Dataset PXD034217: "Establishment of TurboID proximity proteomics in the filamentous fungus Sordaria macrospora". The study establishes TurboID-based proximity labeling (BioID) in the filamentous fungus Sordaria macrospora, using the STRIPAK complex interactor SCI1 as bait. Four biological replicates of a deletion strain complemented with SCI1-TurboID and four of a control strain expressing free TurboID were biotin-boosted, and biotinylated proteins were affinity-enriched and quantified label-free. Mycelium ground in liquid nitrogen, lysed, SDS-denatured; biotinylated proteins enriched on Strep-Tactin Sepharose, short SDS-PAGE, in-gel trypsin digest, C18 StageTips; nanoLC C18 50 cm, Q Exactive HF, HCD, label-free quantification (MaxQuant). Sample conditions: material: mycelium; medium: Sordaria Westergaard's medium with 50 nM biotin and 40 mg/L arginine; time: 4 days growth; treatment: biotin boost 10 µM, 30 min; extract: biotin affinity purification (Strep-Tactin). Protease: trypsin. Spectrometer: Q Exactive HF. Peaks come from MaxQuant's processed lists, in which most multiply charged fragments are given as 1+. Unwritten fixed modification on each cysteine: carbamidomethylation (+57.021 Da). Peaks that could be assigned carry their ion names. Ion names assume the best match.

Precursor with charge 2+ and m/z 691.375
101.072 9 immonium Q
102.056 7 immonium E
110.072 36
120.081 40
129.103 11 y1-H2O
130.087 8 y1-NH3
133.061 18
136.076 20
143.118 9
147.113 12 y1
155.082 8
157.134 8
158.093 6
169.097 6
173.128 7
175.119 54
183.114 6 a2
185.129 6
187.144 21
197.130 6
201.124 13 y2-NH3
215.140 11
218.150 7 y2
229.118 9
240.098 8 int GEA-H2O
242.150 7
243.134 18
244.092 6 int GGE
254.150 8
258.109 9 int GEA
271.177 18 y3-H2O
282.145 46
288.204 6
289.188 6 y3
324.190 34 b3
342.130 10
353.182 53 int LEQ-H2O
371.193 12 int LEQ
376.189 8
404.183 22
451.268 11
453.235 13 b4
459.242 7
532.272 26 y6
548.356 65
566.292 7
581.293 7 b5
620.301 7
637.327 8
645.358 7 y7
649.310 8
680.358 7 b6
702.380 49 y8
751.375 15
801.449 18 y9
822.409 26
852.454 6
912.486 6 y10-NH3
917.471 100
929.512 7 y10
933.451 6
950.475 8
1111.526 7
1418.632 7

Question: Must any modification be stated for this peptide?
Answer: Yes, report cyclisation to pyroglutamate on the N-terminus.

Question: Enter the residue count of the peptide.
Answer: The peptide has 14 residues.

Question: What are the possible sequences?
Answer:
#1 [Gln->pyro-Glu]-QVLEQVGLGGEAAK (confident)

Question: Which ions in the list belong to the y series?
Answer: y1, y2, y3, y6, y7, y8, y9 and y10.

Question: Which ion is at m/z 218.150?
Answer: The signal at m/z 218.150 is annotated y2: the last 2 residues (AK), charge 1+.

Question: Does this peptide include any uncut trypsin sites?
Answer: Zero missed sites.

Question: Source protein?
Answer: NADH-cytochrome b5 reductase (SMACR_03076, A0A8S8ZR34), residues 270 to 283.